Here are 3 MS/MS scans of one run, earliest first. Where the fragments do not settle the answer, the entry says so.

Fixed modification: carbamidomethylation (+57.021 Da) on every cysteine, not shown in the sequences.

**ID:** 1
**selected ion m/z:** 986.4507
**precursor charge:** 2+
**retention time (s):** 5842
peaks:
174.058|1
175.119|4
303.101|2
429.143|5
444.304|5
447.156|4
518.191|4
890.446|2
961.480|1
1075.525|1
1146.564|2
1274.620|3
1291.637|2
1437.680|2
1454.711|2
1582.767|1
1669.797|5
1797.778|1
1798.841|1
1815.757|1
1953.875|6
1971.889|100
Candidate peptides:
1. (ac)-MESGAYGAANAGGSFDLRR | 90%
Fragment matches:
| m/z | ion |
|---|---|
| 174.058 | b1 |
| 175.119 | y1 |
| 303.101 | b2 |
| 429.143 | b4-H2O |
| 444.304 | y3 |
| 447.156 | b4 |
| 518.191 | b5 |
| 890.446 | y8-NH3 |
| 961.480 | y9-NH3 |
| 1075.525 | y10-NH3 |
| 1146.564 | y11-NH3 |
| 1274.620 | y13-NH3 |
| 1291.637 | y13 |
| 1437.680 | y14-NH3 |
| 1454.711 | y14 |
| 1582.767 | y16 |
| 1669.797 | y17 |
| 1797.778 | b18 |
| 1798.841 | y18 |
| 1971.889 | parent |

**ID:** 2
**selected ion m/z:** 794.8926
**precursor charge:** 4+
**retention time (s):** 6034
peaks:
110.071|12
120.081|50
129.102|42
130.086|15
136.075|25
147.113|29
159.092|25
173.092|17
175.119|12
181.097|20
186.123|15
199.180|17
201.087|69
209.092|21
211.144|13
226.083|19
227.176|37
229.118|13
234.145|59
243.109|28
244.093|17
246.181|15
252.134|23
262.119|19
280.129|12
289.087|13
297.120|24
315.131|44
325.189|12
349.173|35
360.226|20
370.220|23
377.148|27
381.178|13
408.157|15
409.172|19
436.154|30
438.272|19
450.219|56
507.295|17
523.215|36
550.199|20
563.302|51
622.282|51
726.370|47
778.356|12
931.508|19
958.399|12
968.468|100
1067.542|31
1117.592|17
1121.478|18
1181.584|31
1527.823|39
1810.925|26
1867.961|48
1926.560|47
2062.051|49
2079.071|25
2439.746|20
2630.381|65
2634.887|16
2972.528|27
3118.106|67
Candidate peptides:
1. IDAAQNWLADPNGGPEGEEQIRGALAEARK | 60%
2. other | 40%
Fragment matches:
| m/z | ion |
|---|---|
| 129.102 | y1-H2O |
| 130.086 | y1-NH3 |
| 147.113 | y1 |
| 159.092 | immonium W |
| 229.118 | b2 |
| 1527.823 | y14 |
| 1810.925 | y17 |
| 1867.961 | y18 |
| 2079.071 | y20 |

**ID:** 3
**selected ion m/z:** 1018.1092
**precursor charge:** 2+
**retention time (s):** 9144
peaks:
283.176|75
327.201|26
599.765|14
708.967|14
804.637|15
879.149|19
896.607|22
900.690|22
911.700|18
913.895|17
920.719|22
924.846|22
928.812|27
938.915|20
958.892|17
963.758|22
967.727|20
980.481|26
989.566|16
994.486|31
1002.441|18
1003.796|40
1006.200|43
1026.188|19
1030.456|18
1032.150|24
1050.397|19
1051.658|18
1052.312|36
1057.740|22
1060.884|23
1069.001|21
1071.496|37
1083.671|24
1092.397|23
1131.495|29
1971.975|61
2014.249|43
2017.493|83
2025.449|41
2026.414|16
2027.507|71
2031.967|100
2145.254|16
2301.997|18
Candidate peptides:
1. VLNFSLGRPLPLHFLRR | 60%
2. other | 40%
Fragment matches:
| m/z | ion |
|---|---|
| 327.201 | b3 |
| 1051.658 | y8 |

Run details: organism=Rattus norvegicus. Enzyme: trypsin. These spectra were measured on Q Exactive.